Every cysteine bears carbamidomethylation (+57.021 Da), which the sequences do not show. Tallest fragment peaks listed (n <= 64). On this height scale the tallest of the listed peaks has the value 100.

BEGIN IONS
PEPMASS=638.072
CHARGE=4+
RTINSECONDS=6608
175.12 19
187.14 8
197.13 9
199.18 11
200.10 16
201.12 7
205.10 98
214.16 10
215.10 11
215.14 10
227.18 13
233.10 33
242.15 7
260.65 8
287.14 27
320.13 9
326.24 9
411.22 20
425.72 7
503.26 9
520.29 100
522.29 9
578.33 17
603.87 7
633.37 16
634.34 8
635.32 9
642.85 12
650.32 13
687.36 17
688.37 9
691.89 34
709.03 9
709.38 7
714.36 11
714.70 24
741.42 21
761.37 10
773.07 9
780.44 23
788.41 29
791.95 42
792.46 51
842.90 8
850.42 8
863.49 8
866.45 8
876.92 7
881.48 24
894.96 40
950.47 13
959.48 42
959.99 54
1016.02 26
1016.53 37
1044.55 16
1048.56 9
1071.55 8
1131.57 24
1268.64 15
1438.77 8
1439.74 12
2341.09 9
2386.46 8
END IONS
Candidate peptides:
- TMSAQIEGGVHGLHSYTFLPFTR (high, 99%)
PTMs: none; Elemental formula: C115H173N31O33S; Theoretical neutral mass: 2548.2533 Da; Explained intensity: 58%; Cleavages seen: 16 of 22; Residues the ladder does not order: T1-M2, A4-Q5, G9-V10, G12-L13, P20-T22
Labelled peaks: 175.12 [y1], 520.29 [y4], 260.65 [y4^2], 633.37 [y5], 780.44 [y6], 881.48 [y7], 1044.55 [y8], 1131.57 [y9], 1268.64 [y10], 1438.77 [y12], 788.41 [y13^2], 866.45 [y15^2], 894.96 [y16^2], 959.48 [y17^2], 1016.02 [y18^2], 773.07 [y21^3], 233.10 [b2], 320.13 [b3], 503.26 [y4-17], 863.49 [y7-18], 950.47 [y17-18^2], 1071.55 [y19-17^2], 876.92 [b17-17^2], 205.10 [a2], 850.42 [p^3], 200.10 [AQ internal], 214.16 [QI-28 internal], 242.15 [QI internal], 287.14 [SAQ internal], 1016.53 [y18^2 isotope]

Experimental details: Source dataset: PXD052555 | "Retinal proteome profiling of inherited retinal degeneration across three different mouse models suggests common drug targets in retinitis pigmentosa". Sample origin: Mus musculus. Conditions of this sample: material: retina; genotype: wild type; health: healthy; time: postnatal day 38; setting: dark rearing to postnatal day 28, then cyclic light rearing for 9 days; sex: male. enzyme=trypsin. Data were collected with HCD fragmentation on Q Exactive.